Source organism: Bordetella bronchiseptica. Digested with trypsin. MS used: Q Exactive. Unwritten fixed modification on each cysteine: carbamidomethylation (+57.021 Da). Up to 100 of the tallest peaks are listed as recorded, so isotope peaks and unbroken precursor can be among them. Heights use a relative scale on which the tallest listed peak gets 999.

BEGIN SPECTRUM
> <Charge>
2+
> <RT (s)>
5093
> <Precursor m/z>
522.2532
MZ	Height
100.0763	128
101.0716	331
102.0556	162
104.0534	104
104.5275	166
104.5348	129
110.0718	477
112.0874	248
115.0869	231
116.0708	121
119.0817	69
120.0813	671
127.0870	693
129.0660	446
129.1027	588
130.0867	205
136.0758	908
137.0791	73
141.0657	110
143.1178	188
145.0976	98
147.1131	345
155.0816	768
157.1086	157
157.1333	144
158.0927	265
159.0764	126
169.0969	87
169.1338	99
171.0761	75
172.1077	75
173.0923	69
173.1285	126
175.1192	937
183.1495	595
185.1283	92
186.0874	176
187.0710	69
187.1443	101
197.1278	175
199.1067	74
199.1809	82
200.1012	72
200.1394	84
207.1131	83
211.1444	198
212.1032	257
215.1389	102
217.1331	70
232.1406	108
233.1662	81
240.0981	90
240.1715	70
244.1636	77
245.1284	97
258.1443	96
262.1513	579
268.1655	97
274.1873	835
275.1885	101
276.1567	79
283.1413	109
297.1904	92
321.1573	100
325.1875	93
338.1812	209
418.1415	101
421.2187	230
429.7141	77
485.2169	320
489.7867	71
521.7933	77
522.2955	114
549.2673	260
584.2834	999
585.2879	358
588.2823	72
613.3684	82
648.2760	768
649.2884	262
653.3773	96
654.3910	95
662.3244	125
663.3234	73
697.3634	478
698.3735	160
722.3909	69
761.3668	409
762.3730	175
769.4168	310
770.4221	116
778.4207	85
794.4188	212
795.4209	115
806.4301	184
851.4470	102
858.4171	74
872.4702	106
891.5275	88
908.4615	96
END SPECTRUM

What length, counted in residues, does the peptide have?
Its length is 9 residues.

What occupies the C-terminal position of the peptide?
R, arginine.

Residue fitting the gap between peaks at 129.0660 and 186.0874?
The spacing comes out at 57.0214. That corresponds to glycine (G), residue mass 57.0215.

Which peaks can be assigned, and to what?
175.1192 = y1+ +R, 338.1812 = y2+ +Y, 485.2169 = y3+ +M[+15.9949], 648.2760 = y4+ +Y, 761.3668 = y5+ +L, 858.4171 = y6+ +P, 429.7141 = y6++, 129.0660 = b2+ +AG, 186.0874 = b3+ +G, 283.1413 = b4+ +P, 157.1086 = y1-H2O+, 321.1573 = y2-NH3+, 421.2187 = y3-CH4SO+, 584.2834 = y4-CH4SO+, 697.3634 = y5-CH4SO+, 794.4188 = y6-CH4SO+, 851.4470 = y7-CH4SO+, 908.4615 = y8-CH4SO+, 101.0716 = a2+, 158.0927 = a3+, 212.1032 = int. GGP, 268.1655 = int. GPL, 325.1875 = int. GGPL, 104.0534 = M immonium, 112.0874 = R-NH3 immonium, 136.0758 = Y immonium, 137.0791 = Y immonium iso1, 585.2879 = y4-CH4SO+ iso1, 762.3730 = y5+ iso1, 795.4209 = y6-CH4SO+ iso1

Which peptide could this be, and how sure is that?
AGGPLYM[+15.9949]YR
Posterior probability: 99%
Close rivals: none in contention

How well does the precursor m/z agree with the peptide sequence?
Using the theoretical m/z of 522.2526, one obtains an error of +1.2 ppm.

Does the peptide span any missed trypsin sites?
No, none.

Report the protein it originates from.
Bifunctional protein PutA (L490_1821, A0ABR4RCS8), residues 1091 to 1099.

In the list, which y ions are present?
y1, y2, y3, y4, y5 and y6.